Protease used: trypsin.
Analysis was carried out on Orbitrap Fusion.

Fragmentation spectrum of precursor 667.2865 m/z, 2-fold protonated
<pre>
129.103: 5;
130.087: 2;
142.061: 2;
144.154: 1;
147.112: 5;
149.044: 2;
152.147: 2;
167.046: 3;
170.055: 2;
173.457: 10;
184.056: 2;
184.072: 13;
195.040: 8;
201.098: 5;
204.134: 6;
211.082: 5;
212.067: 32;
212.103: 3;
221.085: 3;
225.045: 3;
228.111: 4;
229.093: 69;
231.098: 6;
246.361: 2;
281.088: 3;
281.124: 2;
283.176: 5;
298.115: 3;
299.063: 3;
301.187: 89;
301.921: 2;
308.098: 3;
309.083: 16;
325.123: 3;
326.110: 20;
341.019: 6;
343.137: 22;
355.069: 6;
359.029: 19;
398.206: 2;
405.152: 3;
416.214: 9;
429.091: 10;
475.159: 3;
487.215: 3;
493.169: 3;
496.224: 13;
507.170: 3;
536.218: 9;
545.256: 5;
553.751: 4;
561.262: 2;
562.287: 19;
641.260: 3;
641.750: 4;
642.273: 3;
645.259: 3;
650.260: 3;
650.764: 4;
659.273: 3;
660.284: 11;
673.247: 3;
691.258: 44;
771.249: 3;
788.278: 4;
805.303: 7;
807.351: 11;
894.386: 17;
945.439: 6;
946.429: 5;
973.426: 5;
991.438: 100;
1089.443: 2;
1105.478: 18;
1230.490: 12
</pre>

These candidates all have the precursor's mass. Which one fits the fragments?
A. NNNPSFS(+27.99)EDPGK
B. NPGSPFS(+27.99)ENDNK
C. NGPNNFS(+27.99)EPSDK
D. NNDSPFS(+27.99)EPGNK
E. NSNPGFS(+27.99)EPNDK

A, i.e. NNNPSFS(+27.99)EDPGK.

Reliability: 90%
Ion assignments: 129.103 y1-H2O, 130.087 y1-NH3, 147.112 y1, 201.098 a2, 204.134 y2, 211.082 b2-H2O, 212.067 b2-NH3, 212.103 internal-NP, 229.093 b2, 283.176 y3-H2O, 301.187 y3, 325.123 b3-H2O, 326.110 b3-NH3, 343.137 b3, 398.206 y4-H2O, 416.214 y4, 487.215 y9-H2O^2, 496.224 y9^2, 507.170 internal-FS(+27.99)ED, 545.256 y5, 642.273 y6-H2O, 660.284 y6, 691.258 internal-PSFS(+27.99)ED, 807.351 y7, 894.386 y8, 973.426 y9-H2O, 991.438 y9, 1105.478 y10